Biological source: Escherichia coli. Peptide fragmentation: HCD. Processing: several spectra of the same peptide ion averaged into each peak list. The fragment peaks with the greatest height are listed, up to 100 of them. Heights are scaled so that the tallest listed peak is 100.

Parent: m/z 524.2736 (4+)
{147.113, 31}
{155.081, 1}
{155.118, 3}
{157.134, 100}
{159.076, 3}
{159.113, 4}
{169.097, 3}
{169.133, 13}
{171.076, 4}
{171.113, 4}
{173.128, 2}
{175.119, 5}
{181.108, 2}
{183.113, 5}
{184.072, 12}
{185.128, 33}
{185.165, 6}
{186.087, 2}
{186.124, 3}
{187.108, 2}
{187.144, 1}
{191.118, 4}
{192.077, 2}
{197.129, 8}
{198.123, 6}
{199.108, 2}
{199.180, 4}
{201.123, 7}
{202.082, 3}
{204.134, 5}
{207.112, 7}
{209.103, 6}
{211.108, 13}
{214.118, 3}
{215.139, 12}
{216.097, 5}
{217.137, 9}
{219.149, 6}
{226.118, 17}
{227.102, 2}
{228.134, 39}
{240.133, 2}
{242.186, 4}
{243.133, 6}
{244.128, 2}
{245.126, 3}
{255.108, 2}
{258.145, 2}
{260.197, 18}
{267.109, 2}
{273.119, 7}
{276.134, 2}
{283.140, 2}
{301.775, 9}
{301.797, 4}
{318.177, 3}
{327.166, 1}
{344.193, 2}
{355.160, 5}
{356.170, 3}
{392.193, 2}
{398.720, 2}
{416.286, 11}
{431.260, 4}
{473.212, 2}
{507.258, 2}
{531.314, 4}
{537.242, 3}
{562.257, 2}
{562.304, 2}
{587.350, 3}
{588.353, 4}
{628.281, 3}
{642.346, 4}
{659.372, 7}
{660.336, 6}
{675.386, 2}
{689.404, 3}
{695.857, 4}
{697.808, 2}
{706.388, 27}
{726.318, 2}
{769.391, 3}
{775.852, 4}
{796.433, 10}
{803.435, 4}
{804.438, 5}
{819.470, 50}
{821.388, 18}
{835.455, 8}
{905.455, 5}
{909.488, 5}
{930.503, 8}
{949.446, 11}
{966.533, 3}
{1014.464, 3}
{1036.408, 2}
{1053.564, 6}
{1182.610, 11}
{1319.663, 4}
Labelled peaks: 147.11 [y1 +K]; 260.20 [y2 +L]; 416.29 [y4 +GV]; 531.31 [y5 +D]; 659.37 [y6 +Q]; 796.43 [y7 +H]; 398.72 [y7++]; 966.53 [y9 +GI]; 1053.56 [y10 +S]; 185.13 [b2 +AI]; 242.19 [y2-H2O]; 642.35 [y6-NH3]; 157.13 [a2]; 184.07 [internal GSG-H2O]; 202.08 [internal GSG]; 216.10 [internal SGA]; 226.12 [internal VGS-H2O]; 240.13 [internal SGI-H2O]; 244.13 [internal VGS]; 258.15 [internal SGI]; 273.12 [internal GSGA]; 276.13 [internal GAF]; 356.17 [internal FAH]
Peptide candidates: {"AIVGSGAFAHS[Carbamyl]SGIHQDGVLK": "secure"}
Protein's organism: Escherichia coli | Order not fixed by the main ion series: A1-I2, V3-S11, G13-I14, G18-V19